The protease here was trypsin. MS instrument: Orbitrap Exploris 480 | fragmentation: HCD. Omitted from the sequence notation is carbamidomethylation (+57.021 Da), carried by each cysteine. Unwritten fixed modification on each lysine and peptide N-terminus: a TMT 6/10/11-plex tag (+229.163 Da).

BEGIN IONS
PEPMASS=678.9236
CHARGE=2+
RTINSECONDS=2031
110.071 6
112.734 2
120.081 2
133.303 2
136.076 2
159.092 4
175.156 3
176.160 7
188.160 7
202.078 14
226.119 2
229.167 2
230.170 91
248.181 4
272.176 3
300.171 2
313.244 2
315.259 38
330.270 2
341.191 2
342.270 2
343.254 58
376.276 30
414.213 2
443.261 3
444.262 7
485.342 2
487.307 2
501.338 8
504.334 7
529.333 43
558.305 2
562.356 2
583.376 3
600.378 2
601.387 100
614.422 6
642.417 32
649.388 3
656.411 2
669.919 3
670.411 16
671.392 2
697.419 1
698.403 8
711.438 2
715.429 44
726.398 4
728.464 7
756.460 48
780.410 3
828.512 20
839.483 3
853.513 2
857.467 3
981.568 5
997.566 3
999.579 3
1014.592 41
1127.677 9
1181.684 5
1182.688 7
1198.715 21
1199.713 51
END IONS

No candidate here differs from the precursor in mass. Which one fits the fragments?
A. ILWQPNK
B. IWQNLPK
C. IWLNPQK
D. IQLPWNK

C, that is, IWLNPQK.

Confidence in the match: very strong, 99%
Ions assigned: 159.092: Imm-W, 226.119: int(PQ), 230.170: cleaved tag, 272.176: int(WL-CO), 300.171: int(WL), 315.259: a1, 343.254: b1, 376.276: y1, 414.213: int(WLN), 487.307: y2-NH3, 501.338: a2, 504.334: y2, 529.333: b2, 583.376: y3-H2O, 601.387: y3, 614.422: a3, 642.417: b3, 669.919: precursor-H2O²⁺, 670.411: precursor-NH3²⁺, 697.419: y4-H2O, 698.403: y4-NH3, 715.429: y4, 728.464: a4, 756.460: b4, 828.512: y5, 853.513: b5, 981.568: b6, 997.566: y6-NH3, 1014.592: y6